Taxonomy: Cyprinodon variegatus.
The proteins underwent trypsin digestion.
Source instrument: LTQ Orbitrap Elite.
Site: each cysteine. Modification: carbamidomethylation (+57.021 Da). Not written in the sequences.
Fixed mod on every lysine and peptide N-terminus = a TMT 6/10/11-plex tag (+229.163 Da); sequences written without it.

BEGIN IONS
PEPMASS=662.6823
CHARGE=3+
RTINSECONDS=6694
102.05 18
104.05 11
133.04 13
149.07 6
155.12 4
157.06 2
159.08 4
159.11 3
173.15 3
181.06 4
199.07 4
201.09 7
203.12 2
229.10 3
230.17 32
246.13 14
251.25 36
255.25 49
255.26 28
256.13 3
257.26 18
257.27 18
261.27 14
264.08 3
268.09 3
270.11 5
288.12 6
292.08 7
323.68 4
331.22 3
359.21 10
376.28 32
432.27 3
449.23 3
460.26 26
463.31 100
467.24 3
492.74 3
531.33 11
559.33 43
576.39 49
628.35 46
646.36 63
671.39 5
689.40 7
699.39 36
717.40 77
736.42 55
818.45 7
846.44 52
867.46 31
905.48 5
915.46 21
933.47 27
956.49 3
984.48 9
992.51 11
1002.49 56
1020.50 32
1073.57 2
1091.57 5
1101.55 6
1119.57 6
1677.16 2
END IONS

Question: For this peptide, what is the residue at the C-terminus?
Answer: K (lysine).

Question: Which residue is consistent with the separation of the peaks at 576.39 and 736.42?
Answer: Gap: 160.03 | Match: cysteine (C) with carbamidomethylation | Residue mass: 160.03

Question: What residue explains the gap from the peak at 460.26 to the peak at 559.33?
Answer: A difference of 99.07 is observed; it matches valine (V), residue mass 99.07.

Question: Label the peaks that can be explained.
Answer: 102.05 -> immonium E; 104.05 -> immonium M; 133.04 -> immonium C(cam); 159.08 -> int SA; 201.09 -> int AE; 230.17 -> cleaved tag; 264.08 -> int MC-CO; 270.11 -> int SAE-H2O; 288.12 -> int SAE; 292.08 -> int MC; 331.22 -> a1; 359.21 -> b1; 376.28 -> y1; 432.27 -> a2; 460.26 -> b2; 463.31 -> y2; 531.33 -> a3; 559.33 -> b3; 576.39 -> y3; 628.35 -> b4-H2O; 646.36 -> b4; 689.40 -> a5; 699.39 -> b5-H2O; 717.40 -> b5; 736.42 -> y4; 818.45 -> a6; 846.44 -> b6; 867.46 -> y5; 905.48 -> a7; 915.46 -> b7-H2O; 933.47 -> b7; 992.51 -> a8; 1002.49 -> b8-H2O; 1020.50 -> b8; 1101.55 -> b9-H2O; 1119.57 -> b9

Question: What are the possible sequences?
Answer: ETVSAESSVMCLSK - 0.99

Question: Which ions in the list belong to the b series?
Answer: b1, b2, b3, b4, b5, b6, b7, b8 and b9.